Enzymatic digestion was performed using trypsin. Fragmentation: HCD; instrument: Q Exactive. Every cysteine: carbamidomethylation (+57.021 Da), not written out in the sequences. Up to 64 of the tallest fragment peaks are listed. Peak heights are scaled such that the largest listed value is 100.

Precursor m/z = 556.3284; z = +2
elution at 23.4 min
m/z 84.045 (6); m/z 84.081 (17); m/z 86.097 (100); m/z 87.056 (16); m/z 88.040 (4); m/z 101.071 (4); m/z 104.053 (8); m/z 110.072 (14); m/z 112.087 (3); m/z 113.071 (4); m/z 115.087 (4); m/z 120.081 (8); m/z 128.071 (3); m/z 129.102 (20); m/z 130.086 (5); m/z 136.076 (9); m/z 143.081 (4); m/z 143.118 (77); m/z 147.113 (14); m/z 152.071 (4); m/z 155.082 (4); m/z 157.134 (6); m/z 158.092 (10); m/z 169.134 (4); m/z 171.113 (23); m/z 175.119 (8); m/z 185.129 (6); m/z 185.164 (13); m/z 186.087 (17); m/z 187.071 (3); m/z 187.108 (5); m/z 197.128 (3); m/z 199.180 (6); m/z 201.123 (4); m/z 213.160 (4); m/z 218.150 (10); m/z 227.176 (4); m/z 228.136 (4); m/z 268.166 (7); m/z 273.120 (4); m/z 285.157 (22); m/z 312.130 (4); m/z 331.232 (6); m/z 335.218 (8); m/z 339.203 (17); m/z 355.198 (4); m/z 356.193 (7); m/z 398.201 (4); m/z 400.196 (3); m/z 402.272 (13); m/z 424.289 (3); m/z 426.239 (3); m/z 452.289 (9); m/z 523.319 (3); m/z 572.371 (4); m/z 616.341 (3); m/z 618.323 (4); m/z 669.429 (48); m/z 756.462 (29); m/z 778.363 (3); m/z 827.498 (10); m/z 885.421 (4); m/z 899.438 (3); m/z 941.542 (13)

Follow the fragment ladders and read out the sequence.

From precursor m/z 556.3284 and charge 2+, the neutral mass comes to 1110.642 Da.

The y ladder begins at 19.018 (water plus a proton) and is read from the C-terminus:
y1 147.113: +128.095 = K
y2 218.150: +71.037 = A
y3 331.232: +113.082 = L/I
y4 402.272: +71.040 = A
y6 572.371: +170.099 = a gap, perhaps A + V, or G + L/I
y7 669.429: +97.058 = P
y8 756.462: +87.033 = S
y9 827.498: +71.036 = A
y10 941.542: +114.044 = N
From the end of the y ladder to the whole peptide (MH+): 170.11 = a gap, perhaps A + V, or G + L/I

b ladder, read from the N-terminal end, beginning with a proton (1.007):
b2 171.113: +170.106 = a gap, perhaps A + V, or G + L/I
b3 285.157: +114.044 = N
b4 356.193: +71.036 = A

Combined: <170.106>NASP<170.099>ALAK. These steps give only the mass of each gap. Any L could be I.

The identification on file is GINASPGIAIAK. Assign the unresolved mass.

170.106 = GI (calculated 170.106)
170.099 = GI (calculated 170.106)
Total: 1110.640 Da calculated, 1110.642 Da from the precursor.

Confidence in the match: 0.99
Labelled peaks:
147.113,y1
218.150,y2
331.232,y3
402.272,y4
572.371,y6
669.429,y7
335.218,y7^2
756.462,y8
827.498,y9
941.542,y10
171.113,b2
285.157,b3
356.193,b4
129.102,y1-H2O
130.086,y1-NH3
201.123,y2-NH3
143.118,a2
155.082,int. PG
157.134,int. IA-CO
158.092,int. NA-CO
185.129,int. IA
186.087,int. NA
228.136,int. IN
268.166,int. PGI
273.120,int. NAS
339.203,int. PGIA
355.198,int. SPGI
452.289,int. PGIAI
84.081,imm(K-NH3)
86.097,imm(L/I)
87.056,imm(N)